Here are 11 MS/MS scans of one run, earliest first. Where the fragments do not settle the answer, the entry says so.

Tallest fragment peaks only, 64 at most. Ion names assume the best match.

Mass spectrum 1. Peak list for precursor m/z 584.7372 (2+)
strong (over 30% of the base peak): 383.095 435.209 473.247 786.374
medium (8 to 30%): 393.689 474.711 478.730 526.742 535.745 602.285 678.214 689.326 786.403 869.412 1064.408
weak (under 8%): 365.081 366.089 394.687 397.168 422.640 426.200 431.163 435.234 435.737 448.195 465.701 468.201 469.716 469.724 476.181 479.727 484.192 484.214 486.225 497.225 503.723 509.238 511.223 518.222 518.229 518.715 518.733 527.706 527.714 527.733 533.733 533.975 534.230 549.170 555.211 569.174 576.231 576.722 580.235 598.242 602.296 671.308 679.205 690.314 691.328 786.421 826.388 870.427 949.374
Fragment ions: {"y5+": 473.247, "y6+": 602.285, "y7+": 689.326, "y8+": 786.374, "y8++": 393.689, "y9++": 484.192, "y10++": 527.714, "b3+": 383.095, "y7-H2O+": 671.308, "y9-H3PO4+": 869.412, "y9-H2O+": 949.374, "y9-H3PO4++": 435.209, "y10-H3PO4++": 478.730, "y10-H2O++": 518.715, "b3-H2O+": 365.081, "b5-H2O+": 549.170, "b6-H3PO4+": 598.242, "b6-H2O+": 678.214, "b6-NH3+": 679.205, "precursor-H3PO4++": 535.745, "precursor-NH3++": 576.231}
Sequences that fit:
1. NST[+79.9663]PSEPGSGR [very high]
Organism: Homo sapiens; Precursor neutral mass: 1167.460 Da

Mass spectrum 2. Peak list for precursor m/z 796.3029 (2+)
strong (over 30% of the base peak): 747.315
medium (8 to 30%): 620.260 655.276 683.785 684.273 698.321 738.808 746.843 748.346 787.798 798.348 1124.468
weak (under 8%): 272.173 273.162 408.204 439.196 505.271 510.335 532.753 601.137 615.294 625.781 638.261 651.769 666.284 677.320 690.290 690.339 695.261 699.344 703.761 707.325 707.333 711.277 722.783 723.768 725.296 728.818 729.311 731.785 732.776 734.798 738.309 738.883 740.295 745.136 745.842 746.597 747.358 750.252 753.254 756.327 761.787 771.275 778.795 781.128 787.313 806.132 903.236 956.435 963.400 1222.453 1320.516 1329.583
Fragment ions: {"y2+": 272.173, "y6+": 684.273, "y10+": 1222.453, "y12++": 703.761, "b8+": 771.275, "y10-H3PO4+": 1124.468, "y13-NH3++": 723.768, "b8-H2O+": 753.254, "precursor-H3PO4++": 747.315, "precursor-NH3++": 787.798}
Sequences that fit:
1. AGGSPASY[+79.9663]HGSTS[+79.9663]PR [low]
2. AGGS[+79.9663]PASYHGSTS[+79.9663]PR [very low]
3. AGGSPASY[+79.9663]HGS[+79.9663]TSPR [very low]
Too few site-determining ions to place the modification firmly.
Precursor neutral mass: 1590.591 Da

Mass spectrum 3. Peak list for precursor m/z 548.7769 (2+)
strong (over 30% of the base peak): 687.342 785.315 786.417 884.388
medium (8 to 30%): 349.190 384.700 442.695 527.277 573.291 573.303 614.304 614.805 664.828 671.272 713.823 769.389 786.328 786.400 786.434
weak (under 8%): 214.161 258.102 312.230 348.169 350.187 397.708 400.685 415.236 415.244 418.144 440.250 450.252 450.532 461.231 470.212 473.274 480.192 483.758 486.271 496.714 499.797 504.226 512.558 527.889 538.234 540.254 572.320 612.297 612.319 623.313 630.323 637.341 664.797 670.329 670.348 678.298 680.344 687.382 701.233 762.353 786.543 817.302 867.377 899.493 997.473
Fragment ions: {"y6+": 671.272, "y7+": 785.315, "y8+": 884.388, "y8++": 442.695, "y9+": 997.473, "b3+": 312.230, "y4-H3PO4+": 415.236, "y5-H3PO4+": 486.271, "y6-H3PO4+": 573.303, "y7-H3PO4+": 687.342, "y8-H3PO4+": 786.417, "y8-NH3+": 867.377, "y9-H3PO4+": 899.493, "y9-H3PO4++": 450.252, "precursor-NH3++": 540.254}
Sequences that fit:
1. VLVNSAS[+79.9663]AQK [high]
Organism: Homo sapiens; Precursor neutral mass: 1095.539 Da

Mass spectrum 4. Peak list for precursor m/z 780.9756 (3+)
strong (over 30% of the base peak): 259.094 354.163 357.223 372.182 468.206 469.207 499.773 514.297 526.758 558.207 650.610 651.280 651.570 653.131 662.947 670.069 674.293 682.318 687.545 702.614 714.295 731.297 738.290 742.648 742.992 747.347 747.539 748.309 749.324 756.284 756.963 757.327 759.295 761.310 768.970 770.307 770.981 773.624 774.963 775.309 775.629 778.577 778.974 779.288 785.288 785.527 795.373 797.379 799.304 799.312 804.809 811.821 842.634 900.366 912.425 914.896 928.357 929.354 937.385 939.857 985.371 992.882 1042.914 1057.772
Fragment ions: {"y7+": 785.288, "y10++": 558.207, "y17++": 928.357, "y18++": 985.371, "b2+": 259.094, "b3+": 372.182, "b13++": 714.295, "b3-H2O+": 354.163, "b4-H2O+": 468.206, "b14-NH3++": 770.307, "precursor-H3PO4+++": 748.309, "precursor-H2O+++": 774.963, "precursor-NH3+++": 775.309}
Sequences that fit:
1. EELNGAMEHTNSNESDSS[+79.9663]PGR [low]
2. EELNGAMEHTNSNESDS[+79.9663]SPGR [very low]
3. EELNGAMEHTNSNES[+79.9663]DSSPGR [very low]
Too few site-determining ions to place the modification firmly.
Organism: Homo sapiens; Precursor neutral mass: 2339.905 Da

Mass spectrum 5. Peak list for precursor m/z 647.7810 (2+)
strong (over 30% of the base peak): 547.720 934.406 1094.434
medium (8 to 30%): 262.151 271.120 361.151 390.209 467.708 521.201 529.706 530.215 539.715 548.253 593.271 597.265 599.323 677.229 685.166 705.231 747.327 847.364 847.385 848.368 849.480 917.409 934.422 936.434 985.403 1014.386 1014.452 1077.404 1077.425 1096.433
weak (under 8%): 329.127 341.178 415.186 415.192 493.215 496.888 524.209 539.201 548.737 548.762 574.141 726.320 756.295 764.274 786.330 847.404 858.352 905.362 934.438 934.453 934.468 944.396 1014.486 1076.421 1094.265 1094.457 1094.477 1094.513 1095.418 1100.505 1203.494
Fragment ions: {"y2+": 262.151, "y3+": 390.209, "y6+": 847.364, "y7+": 934.406, "y7++": 467.708, "y8+": 1094.434, "y8++": 547.720, "y9++": 597.265, "b3+": 361.151, "b7+": 905.362, "y6-H2O++": 415.186, "y8-H2O+": 1076.421, "y8-NH3+": 1077.404, "y8-NH3++": 539.201}
Sequences that fit:
1. TVC[+57.0215]STY[+79.9663]LQSR [very high]
Organism: Homo sapiens; Precursor neutral mass: 1293.547 Da

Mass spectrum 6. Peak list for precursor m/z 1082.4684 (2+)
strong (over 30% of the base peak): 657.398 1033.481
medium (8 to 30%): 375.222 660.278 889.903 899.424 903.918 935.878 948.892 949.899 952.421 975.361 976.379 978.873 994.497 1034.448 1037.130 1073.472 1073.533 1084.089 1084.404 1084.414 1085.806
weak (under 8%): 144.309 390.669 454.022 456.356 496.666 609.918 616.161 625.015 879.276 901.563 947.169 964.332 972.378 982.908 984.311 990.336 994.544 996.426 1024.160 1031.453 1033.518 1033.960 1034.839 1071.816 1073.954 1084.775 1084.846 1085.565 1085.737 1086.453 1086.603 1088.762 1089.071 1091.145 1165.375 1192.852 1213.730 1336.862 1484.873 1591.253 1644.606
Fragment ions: {"y3+": 375.222, "y6+": 657.398, "y10+": 1086.603, "b10+": 1165.375, "precursor-H3PO4++": 1033.481, "precursor-H2O++": 1073.472, "precursor-NH3++": 1073.954}
Sequences that fit:
1. T[+79.9663]VS[+79.9663]DNSLSNSRGEGKPDLK [very low]
2. T[+79.9663]VSDNSLS[+79.9663]NSRGEGKPDLK [very low]
3. T[+79.9663]VSDNS[+79.9663]LSNSRGEGKPDLK [very low]
4. T[+79.9663]VSDNSLSNS[+79.9663]RGEGKPDLK [very low]
Too few site-determining ions to place the modification firmly.
Precursor neutral mass: 2162.922 Da

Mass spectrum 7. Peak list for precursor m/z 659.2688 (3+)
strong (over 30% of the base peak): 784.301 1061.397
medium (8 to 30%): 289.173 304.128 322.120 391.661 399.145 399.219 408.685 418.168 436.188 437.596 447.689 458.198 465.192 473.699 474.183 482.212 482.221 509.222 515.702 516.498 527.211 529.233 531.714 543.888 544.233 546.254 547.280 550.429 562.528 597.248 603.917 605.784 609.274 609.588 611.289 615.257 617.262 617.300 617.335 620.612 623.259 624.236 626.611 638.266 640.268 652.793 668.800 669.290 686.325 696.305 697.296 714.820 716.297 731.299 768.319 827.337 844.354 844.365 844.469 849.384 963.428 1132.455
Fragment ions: {"y4+": 546.254, "y5+": 617.300, "y6+": 784.301, "y7++": 474.183, "y8+": 1061.397, "y9+": 1132.455, "b5+": 544.233, "b7+": 844.354, "y4-NH3+": 529.233, "y6-H3PO4+": 686.325, "y7-H3PO4+": 849.384, "y8-H3PO4+": 963.428, "y8-H3PO4++": 482.221, "b4-NH3+": 399.145, "b5-NH3+": 527.211, "b6-H2O+": 640.268, "b7-NH3+": 827.337, "precursor-H3PO4+++": 626.611}
Sequences that fit:
1. QASEQNWANYS[+79.9663]AEQNR [high]
Organism: Homo sapiens; Precursor neutral mass: 1974.785 Da

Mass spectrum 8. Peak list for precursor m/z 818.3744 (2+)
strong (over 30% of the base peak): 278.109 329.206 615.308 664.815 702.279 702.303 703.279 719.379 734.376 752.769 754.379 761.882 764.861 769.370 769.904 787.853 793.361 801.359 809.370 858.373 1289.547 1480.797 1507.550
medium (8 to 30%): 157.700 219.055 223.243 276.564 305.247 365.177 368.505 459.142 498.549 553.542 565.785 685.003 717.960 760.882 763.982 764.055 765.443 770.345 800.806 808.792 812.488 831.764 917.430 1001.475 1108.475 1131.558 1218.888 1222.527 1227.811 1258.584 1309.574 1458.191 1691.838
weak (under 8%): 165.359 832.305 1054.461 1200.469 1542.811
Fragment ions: {"y6+": 702.279, "y7+": 801.359, "y8+": 858.373, "y10+": 1108.475, "b6+": 615.308, "b12+": 1289.547, "b9-NH3+": 917.430, "precursor-H3PO4++": 769.370, "precursor-H2O++": 809.370}
Sequences that fit:
1. QLSAQSYGVTSS[+79.9663]TAR [low]
2. QLSAQSYGVTS[+79.9663]STAR [very low]
3. QLSAQSYGVTSST[+79.9663]AR [very low]
4. QLSAQSYGVT[+79.9663]SSTAR [very low]
Too few site-determining ions to place the modification firmly.
Organism: Homo sapiens; Precursor neutral mass: 1634.734 Da

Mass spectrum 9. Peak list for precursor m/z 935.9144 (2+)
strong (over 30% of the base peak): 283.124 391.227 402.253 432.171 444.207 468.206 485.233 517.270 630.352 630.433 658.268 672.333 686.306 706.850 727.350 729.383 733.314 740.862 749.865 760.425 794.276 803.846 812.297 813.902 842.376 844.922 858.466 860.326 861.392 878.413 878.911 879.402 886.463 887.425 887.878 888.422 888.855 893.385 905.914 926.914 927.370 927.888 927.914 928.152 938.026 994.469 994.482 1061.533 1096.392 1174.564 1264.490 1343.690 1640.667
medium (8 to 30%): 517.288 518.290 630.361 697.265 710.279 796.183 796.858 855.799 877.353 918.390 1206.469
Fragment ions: {"y4+": 518.290, "y8+": 994.482, "b6+": 877.353, "b5-NH3+": 697.265, "b6-NH3+": 860.326, "precursor-H2O++": 926.914}
Sequences that fit:
1. KVY[+79.9663]ENYPTYDLTER [low]
2. KVYENY[+79.9663]PTYDLTER [very low]
Too few site-determining ions to place the modification firmly.
Precursor neutral mass: 1869.814 Da

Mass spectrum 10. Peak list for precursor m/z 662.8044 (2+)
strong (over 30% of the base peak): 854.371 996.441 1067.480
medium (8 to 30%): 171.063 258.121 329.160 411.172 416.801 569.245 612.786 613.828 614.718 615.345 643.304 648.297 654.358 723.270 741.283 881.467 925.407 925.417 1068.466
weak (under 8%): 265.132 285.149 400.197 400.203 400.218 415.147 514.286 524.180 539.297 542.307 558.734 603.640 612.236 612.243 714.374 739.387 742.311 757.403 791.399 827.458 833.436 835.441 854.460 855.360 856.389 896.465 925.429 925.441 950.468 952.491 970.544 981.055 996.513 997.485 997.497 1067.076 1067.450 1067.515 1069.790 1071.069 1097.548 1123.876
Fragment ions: {"y3+": 411.172, "y5+": 612.236, "y6+": 741.283, "y7+": 854.371, "y8+": 925.407, "y9+": 996.441, "y10+": 1067.480, "b2+": 258.121, "b3+": 329.160, "b4+": 400.197, "y4-H3PO4+": 400.218, "y6-H3PO4+": 643.304, "y6-H2O+": 723.270}
Sequences that fit:
1. AWAAALENSS[+79.9663]PK [high]
2. AWAAALENS[+79.9663]SPK [very low]
Too few site-determining ions to place the modification firmly.
Organism: Homo sapiens; Precursor neutral mass: 1323.594 Da

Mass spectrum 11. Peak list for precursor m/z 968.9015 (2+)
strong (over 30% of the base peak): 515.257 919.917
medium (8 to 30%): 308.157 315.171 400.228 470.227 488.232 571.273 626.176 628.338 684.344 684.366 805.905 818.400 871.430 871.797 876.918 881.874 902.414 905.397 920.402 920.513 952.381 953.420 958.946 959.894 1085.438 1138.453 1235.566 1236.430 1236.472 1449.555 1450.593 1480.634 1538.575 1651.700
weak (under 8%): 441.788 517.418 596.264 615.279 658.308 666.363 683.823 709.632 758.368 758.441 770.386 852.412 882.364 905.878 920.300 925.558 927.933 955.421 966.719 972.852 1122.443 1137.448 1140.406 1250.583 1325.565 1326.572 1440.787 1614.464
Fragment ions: {"y3+": 400.228, "y4+": 515.257, "y5+": 628.338, "y8+": 953.420, "y12+": 1449.555, "y15++": 881.874, "b5+": 488.232, "b10+": 1085.438, "y10-H3PO4+": 1137.448, "y13-H3PO4+": 1480.634, "b5-H2O+": 470.227, "b6-H2O+": 571.273, "precursor-H3PO4++": 919.917, "precursor-H2O++": 959.894, "y10-H3PO4+ iso1": 1138.453}
Sequences that fit:
1. SSLAETLDS[+79.9663]TGS[+79.9663]LDPQR [low]
2. SSLAETLDS[+79.9663]T[+79.9663]GSLDPQR [very low]
3. SSLAET[+79.9663]LDSTGS[+79.9663]LDPQR [very low]
4. SSLAETLDST[+79.9663]GS[+79.9663]LDPQR [very low]
Too few site-determining ions to place the modification firmly.
Organism: Homo sapiens; Precursor neutral mass: 1935.788 Da

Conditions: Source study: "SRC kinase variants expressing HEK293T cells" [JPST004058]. Species of origin: Homo sapiens. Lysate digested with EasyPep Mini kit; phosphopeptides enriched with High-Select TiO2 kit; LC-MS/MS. The sample: strain: HEK293T; material: cell lysate; extract: TiO2 phosphopeptide enrichment. Protease used: trypsin.